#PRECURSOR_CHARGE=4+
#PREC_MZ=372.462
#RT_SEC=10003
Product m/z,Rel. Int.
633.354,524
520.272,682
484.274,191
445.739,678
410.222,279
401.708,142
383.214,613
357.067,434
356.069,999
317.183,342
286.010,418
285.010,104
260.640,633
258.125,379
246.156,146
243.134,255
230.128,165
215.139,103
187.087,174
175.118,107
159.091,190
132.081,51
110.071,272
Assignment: IEQLLAWLHHAR, 0.99
Intensity explained: 72%; Cleavages seen: 9 of 11; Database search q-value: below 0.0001; Neutral mass: 1485.819 Da; Residues whose order the peaks leave open: I1-E2, Q3-L4
Fragment assignments: {"y4": 520.272, "y7++": 445.739, "y4++": 260.640, "y3": 383.214, "y5": 633.354, "internal-AW": 258.125, "y5++": 317.183, "y6++": 410.222, "H immonium": 110.071, "b2": 243.134, "b4": 484.274, "W immonium": 159.091, "internal-AW-CO": 230.128, "y2": 246.156, "y6-NH3++": 401.708, "y1": 175.118, "a2": 215.139}

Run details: Species sampled: Pseudomonas putida KT2440. The proteins had been digested by trypsin. MS instrument: LTQ Orbitrap XL.